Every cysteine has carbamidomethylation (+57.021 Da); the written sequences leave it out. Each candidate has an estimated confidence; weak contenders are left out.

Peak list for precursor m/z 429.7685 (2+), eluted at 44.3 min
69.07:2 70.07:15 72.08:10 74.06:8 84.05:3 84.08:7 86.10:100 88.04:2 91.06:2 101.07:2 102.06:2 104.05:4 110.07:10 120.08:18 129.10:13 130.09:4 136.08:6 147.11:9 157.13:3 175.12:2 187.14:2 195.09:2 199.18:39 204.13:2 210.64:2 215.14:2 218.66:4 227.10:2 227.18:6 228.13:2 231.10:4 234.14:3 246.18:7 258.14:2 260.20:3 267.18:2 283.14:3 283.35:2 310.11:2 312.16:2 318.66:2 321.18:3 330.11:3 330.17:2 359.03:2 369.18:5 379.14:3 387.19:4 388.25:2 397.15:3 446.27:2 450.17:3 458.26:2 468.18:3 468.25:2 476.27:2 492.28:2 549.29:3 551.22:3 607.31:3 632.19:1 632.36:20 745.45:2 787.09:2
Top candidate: LIGVTEVK
Est. probability: 95%
Could also be: -
Mods: none
Precursor error: +0.3 ppm
Share of listed intensity explained: 64%
Backbone bonds with an ion: 5 of 7
Order not shown by the fragments: G3-V4, T5-E6
Peak labels: 86.10 Imm-L/I; 199.18 a2; 632.36 y6; 129.10 y1-H2O; 72.08 Imm-V; 147.11 y1; 74.06 Imm-T; 84.08 Imm-K-NH3; 246.18 y2; 227.18 b2; 387.19 int. GVTE; 231.10 int. TE; 130.09 y1-NH3; 84.05 Imm-E-H2O; 476.27 y4; 102.06 Imm-E; 258.14 int. GVT; 330.17 int. VTE; 458.26 y4-H2O; 745.45 y7; 312.16 int. VTE-H2O

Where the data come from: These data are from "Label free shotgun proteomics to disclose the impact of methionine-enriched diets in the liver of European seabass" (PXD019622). Sample source (organism): Dicentrarchus labrax. Protease for the digest: trypsin. Mass spectrometer used: Q Exactive.